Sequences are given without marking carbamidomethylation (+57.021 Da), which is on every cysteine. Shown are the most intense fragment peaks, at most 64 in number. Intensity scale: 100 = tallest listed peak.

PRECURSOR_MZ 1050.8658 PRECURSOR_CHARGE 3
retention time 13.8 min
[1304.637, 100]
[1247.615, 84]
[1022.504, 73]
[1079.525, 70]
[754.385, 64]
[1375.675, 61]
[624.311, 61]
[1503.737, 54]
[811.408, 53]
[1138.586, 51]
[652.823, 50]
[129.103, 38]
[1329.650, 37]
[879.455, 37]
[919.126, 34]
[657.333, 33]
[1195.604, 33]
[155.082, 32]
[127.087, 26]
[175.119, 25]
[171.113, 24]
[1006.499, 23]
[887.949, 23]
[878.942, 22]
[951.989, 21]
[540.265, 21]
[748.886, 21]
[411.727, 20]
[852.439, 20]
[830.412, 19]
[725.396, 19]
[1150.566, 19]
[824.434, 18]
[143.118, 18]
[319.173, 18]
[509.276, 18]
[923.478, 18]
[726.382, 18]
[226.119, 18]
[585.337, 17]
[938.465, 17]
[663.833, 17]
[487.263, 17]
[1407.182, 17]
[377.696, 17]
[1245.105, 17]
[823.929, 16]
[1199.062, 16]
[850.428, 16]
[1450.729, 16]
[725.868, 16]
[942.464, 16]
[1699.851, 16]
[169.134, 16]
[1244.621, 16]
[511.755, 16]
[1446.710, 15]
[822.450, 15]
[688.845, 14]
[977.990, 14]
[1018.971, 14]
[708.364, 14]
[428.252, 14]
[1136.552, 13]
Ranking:
1. GTKGPKGEN[-17.0265]GIVGPTGSVGAAGPSGPNGPPGPVGSR (0.20)
2. GTKGPKGENGIVGPTGSVGAAGPSGPN[-17.0265]GPPGPVGSR (0.10)
Localization is not certain.
Measured neutral mass: 3149.576 Da
Ions assigned, taking the likeliest candidate:
| m/z | ion |
|---|---|
| 1503.74 | b17-17 |
| 175.12 | y1 |
| 1006.50 | y24-18^2+ |
| 887.95 | y21^2+ |
| 878.94 | y21-18^2+ |
| 830.41 | b19-17^2+ |
| 319.17 | y3 |
| 938.47 | b22^2+ |
| 850.43 | y20-18^2+ |
| 1699.85 | y20-18 |
| 977.99 | b23-18^2+ |
| 708.36 | b16-18^2+ |

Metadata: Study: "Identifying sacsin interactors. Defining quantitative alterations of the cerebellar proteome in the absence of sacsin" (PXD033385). The study's record names Homo sapiens and Mus musculus. Sample details: strain: SH-SY5Y; material: SH-SY5Y cells differentiated into neurons; genotype: wild type; treatment: anti-sacsin immunoprecipitation; extract: sacsin immunoprecipitation eluate; method: Q Exactive HF. Cleaved with trypsin. Fragmentation | HCD.